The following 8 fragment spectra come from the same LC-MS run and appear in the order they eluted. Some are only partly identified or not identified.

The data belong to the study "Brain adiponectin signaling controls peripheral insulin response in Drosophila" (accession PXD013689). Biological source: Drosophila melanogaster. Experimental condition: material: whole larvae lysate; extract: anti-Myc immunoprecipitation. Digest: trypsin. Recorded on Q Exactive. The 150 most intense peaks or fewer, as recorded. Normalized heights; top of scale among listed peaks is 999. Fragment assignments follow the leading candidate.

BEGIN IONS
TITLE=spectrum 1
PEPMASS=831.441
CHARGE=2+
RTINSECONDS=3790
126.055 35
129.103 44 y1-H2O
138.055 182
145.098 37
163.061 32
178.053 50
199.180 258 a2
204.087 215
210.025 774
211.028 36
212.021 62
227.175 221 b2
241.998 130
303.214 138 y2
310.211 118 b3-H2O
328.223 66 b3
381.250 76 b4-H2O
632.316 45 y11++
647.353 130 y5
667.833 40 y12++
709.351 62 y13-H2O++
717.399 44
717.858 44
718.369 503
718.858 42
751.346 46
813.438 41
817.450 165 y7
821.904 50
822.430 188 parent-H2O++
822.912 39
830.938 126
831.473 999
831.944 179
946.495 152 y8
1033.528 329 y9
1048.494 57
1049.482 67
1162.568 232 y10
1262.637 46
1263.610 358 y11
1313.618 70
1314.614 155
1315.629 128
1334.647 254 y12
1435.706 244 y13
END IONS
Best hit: LLTATESEVATQN[Deamidated]RK (98%)
Cleavages seen: 9 of 14; Protein: Tropomyosin-2 (Tm2, P09491)

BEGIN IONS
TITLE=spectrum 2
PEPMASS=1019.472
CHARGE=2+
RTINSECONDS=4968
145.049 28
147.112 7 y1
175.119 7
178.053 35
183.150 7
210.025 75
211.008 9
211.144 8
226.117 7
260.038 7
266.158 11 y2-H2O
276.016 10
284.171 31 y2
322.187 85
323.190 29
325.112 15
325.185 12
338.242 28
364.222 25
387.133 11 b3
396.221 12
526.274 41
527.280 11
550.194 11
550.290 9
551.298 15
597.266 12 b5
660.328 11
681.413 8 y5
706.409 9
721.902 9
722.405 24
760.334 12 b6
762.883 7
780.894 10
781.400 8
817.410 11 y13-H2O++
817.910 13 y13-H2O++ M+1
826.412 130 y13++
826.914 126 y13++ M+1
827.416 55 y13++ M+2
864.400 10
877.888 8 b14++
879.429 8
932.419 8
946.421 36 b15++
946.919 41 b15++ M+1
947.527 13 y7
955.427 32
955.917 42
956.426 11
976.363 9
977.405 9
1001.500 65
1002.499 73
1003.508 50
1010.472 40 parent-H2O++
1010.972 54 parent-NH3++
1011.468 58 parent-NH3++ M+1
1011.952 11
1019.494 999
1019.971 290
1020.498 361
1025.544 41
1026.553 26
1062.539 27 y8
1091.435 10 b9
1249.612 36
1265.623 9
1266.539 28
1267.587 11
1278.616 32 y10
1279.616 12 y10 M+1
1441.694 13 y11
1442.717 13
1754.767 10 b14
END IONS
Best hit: C[Pyro-carbamidomethyl]KDPLYTDDEHRQIHK (70%)

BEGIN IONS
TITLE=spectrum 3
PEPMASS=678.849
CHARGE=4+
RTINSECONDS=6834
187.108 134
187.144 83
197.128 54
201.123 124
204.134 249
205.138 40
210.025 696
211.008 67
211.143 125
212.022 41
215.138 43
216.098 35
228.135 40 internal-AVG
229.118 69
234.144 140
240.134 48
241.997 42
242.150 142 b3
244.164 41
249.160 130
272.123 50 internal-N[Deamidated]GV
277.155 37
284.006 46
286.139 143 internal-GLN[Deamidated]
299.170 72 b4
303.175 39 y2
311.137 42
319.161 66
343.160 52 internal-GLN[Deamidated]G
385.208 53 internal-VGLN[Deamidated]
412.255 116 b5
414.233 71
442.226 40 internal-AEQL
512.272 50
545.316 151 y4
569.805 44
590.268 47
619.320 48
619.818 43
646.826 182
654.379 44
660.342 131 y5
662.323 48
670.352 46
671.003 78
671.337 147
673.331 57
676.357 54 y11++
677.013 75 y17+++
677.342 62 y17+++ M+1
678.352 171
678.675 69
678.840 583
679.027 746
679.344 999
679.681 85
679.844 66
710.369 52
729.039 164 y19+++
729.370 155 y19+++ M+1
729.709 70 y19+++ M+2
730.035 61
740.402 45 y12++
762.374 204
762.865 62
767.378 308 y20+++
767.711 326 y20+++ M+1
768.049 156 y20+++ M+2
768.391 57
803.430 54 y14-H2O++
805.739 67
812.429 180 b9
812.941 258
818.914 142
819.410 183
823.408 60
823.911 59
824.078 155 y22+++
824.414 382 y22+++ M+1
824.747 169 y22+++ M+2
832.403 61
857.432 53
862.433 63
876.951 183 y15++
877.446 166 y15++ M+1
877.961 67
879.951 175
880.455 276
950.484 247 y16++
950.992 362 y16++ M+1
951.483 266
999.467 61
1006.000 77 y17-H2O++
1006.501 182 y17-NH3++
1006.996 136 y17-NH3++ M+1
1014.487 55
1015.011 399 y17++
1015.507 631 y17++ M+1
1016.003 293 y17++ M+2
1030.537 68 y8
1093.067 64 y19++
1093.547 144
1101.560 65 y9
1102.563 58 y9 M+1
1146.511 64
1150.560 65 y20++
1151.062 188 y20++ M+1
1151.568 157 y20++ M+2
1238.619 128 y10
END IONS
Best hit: AAVGLN[Deamidated]GVEFEGSKLHAEQLDKNQR isolated at M+1 (80%); or AAVGLNGVEFEGSKLHAEQLDKNQR isolated at M+2 (5%)
Deamidation and a 13C precursor both add about 1 Da.
Protein: IGF-II mRNA-binding protein, isoform L (Imp, M9NF14)

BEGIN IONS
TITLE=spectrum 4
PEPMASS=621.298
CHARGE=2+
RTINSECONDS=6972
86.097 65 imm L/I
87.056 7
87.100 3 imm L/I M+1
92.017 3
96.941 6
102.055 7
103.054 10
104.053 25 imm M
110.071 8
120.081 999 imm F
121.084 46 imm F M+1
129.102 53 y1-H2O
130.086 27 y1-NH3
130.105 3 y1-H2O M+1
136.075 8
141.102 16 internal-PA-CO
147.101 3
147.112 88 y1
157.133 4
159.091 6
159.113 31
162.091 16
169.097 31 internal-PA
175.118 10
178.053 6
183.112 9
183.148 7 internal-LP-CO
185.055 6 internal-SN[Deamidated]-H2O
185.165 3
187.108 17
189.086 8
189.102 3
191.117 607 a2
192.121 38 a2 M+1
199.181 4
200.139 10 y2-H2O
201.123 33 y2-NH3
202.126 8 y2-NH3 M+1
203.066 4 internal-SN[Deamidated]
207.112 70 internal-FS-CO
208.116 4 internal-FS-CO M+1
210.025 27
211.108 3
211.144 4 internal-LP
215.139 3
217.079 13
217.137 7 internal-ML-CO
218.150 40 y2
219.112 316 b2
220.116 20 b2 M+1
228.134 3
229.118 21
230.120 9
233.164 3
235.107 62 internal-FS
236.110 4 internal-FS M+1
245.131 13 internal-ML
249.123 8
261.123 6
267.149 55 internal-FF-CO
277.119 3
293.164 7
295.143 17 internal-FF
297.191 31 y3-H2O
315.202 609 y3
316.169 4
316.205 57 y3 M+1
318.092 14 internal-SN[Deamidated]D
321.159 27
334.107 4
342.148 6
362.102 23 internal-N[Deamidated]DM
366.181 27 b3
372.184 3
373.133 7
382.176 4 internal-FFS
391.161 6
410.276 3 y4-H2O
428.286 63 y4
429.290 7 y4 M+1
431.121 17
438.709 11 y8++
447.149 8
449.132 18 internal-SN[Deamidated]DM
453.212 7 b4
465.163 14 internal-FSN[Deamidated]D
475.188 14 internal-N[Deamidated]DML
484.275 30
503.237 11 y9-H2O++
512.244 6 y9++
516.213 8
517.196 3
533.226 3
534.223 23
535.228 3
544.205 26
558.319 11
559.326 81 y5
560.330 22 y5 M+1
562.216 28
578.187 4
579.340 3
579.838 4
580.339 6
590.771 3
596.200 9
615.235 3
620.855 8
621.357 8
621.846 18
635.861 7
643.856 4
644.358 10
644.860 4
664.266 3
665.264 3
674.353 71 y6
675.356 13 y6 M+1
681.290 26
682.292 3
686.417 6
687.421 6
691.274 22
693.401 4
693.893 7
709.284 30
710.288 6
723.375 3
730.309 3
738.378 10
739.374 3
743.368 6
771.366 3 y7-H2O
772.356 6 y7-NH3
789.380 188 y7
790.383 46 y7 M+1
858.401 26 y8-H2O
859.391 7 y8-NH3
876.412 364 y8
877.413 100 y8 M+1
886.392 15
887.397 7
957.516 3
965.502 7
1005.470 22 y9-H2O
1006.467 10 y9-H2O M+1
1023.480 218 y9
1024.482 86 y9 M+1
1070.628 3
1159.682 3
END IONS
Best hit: AFFSN[Deamidated]DMLPAK (99%)
Cleavages seen: 9 of 10; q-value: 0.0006; Protein: LP03183p (CG32633-RA, D9PTS0)

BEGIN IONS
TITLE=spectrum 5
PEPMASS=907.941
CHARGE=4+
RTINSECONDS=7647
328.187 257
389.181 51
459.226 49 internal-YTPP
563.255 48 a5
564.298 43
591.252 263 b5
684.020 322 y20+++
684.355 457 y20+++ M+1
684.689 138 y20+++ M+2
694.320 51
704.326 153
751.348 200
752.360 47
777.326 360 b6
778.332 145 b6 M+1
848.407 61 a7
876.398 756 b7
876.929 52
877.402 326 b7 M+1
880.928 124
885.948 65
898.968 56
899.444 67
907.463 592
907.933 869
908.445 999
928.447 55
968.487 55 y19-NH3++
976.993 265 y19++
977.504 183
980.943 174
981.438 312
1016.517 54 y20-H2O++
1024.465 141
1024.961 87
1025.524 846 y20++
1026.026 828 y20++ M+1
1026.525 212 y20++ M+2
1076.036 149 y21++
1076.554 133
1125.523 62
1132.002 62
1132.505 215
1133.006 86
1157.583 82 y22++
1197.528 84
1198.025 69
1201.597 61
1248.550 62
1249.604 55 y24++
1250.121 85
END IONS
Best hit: Q[Ammonia-loss]QHDVWVPASPSYTPPGAVIAGHDSDRTPIYAGR (20%); or QQ[Ammonia-loss]HDVWVPASPSYTPPGAVIAGHDSDRTPIYAGR (20%)
These differ only in where the modification sits.

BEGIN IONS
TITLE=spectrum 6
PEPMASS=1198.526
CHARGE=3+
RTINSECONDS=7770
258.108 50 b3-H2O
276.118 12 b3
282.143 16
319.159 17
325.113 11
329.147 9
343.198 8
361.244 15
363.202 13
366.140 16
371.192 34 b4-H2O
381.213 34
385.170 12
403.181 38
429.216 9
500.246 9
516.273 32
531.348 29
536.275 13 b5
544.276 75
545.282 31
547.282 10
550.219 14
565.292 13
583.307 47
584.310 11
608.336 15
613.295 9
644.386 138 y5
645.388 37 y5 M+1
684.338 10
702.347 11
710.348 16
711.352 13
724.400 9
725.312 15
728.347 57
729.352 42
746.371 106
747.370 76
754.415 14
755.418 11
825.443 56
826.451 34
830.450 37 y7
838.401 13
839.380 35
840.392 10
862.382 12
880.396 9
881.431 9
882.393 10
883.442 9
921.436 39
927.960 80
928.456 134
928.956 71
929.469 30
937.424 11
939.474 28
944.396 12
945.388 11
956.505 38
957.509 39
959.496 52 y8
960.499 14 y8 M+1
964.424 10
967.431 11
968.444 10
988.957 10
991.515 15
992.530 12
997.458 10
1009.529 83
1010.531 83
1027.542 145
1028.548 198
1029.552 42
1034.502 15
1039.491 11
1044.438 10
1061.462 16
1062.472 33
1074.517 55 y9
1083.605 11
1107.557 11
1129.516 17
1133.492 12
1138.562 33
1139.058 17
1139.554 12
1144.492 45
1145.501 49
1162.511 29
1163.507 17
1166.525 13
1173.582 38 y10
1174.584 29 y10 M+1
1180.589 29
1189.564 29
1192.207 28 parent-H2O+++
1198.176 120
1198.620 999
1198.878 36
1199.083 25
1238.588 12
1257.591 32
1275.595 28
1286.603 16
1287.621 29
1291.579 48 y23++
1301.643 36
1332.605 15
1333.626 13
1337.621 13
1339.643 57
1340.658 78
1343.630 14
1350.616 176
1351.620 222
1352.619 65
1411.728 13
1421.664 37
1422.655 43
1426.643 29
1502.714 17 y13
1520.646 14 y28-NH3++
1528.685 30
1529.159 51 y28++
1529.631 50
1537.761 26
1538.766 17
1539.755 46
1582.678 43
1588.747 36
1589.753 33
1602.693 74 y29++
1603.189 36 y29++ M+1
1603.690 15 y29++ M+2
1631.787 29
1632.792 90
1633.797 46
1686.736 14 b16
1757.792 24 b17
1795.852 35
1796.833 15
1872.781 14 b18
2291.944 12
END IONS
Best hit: TSSIFGSESDFRDDAAADMSAEQ[Deamidated]VDEGEPPFRK isolated at M+1 (90%)
Cleavages seen: 13 of 32; Protein: Lethal(2) giant larvae protein (l(2)gl, P08111)

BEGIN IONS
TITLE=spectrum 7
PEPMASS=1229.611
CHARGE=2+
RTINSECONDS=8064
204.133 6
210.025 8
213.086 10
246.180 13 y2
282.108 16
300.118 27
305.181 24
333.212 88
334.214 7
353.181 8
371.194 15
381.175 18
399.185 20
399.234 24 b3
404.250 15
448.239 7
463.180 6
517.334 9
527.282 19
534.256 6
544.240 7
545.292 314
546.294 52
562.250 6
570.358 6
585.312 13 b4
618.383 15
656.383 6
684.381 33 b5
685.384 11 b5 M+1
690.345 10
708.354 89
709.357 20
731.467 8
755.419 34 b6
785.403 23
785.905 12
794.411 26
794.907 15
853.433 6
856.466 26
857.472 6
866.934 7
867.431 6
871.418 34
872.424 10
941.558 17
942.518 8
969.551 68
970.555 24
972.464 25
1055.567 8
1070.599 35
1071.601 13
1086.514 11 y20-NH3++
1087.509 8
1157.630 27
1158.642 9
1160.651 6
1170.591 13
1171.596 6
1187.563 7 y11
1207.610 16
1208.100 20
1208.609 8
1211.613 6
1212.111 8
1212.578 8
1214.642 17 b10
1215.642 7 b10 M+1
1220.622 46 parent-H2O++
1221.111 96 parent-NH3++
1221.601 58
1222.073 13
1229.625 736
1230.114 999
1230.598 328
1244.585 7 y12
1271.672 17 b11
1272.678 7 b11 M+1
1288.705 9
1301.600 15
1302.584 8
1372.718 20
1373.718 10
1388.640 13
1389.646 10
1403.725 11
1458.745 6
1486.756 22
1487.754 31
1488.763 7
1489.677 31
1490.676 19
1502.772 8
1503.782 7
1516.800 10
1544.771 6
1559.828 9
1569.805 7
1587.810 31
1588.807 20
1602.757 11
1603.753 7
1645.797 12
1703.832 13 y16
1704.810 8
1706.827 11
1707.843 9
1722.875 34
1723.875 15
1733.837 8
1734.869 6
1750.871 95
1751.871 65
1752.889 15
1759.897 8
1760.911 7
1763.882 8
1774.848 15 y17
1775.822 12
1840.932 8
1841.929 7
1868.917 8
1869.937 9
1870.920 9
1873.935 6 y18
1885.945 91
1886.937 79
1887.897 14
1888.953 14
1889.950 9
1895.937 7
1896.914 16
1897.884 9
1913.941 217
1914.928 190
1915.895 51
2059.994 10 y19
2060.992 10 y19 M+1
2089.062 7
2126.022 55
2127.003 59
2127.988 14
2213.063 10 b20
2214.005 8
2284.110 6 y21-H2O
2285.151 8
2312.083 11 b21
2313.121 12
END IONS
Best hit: RLEWVAYIS[Dehydrated]NGGGSTYYPDTVK (25%)

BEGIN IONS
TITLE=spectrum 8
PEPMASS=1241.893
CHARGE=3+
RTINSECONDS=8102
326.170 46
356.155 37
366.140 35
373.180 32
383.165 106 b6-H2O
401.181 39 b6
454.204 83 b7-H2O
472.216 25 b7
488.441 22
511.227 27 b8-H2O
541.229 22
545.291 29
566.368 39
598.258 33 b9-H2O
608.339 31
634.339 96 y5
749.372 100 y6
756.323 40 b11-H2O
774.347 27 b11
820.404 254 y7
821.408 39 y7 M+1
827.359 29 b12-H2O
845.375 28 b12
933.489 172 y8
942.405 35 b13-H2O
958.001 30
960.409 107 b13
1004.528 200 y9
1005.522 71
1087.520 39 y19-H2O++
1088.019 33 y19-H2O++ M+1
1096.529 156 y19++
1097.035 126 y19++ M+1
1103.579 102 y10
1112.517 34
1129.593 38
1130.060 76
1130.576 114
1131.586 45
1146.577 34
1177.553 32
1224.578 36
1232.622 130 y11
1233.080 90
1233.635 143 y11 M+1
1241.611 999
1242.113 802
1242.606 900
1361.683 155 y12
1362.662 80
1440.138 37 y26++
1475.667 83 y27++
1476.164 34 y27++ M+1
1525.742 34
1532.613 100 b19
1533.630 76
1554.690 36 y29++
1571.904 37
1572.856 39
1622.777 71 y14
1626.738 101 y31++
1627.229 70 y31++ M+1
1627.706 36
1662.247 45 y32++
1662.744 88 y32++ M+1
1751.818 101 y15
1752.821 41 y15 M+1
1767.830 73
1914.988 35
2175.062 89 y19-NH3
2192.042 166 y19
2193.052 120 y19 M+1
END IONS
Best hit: SGAGGAAGSSAADAGDDDVP[Oxidation]DLVENFEEVAIADTKEEK (35%)